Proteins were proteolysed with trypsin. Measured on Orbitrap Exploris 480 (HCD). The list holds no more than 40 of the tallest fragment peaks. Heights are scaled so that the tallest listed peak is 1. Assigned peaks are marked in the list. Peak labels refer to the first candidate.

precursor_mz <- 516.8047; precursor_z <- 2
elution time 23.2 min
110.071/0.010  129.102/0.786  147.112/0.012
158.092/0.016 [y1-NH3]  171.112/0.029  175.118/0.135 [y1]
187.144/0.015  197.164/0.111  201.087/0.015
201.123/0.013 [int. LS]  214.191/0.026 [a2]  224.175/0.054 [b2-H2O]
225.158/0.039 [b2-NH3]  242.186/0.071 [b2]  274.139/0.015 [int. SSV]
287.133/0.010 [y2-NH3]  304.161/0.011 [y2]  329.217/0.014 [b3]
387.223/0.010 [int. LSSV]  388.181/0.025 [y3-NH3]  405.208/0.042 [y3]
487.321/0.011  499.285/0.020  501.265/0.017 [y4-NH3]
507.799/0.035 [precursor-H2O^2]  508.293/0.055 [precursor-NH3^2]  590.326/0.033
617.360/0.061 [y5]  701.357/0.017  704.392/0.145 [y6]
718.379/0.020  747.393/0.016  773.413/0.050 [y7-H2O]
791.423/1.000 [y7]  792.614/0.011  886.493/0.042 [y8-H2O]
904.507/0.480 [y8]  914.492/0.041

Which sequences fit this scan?
KLSSVLTER 99%

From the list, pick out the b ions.
b2 and b3.

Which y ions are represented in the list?
y1, y2, y3, y5, y6, y7 and y8.

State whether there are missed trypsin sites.
1 altogether: after K1.

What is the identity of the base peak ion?
m/z 791.423 is y7: the last 7 residues (SSVLTER), charge 1+.